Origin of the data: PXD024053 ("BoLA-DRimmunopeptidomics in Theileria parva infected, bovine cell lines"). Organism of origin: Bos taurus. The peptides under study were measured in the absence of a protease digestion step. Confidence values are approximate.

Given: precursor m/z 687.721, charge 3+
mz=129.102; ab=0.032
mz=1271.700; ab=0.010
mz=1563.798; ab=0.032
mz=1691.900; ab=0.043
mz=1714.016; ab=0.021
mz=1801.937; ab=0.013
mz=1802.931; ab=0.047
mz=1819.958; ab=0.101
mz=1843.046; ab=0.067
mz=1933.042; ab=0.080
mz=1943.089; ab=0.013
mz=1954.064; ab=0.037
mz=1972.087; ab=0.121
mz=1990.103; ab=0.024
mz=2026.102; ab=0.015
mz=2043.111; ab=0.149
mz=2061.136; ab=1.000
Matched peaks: [(1271.700, "y11"), (1563.798, "y13"), (1691.900, "y14"), (1819.958, "y15"), (1933.042, "y16"), (1714.016, "b14"), (1843.046, "b15"), (1972.087, "b16"), (1801.937, "y15-H2O"), (1802.931, "y15-NH3"), (1954.064, "b16-H2O"), (2061.136, "parent")]
Candidate: KIQKYELQKARKAQEEA (99%)
PTMs: none | Molecular formula: C90H153N27O28 | Calculated monoisotopic mass: 2060.1378 Da | Matched intensity: 87% | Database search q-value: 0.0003 | Observed mass: 2060.141 Da | Stretches of unproven order: Y5-E6, L7-Q14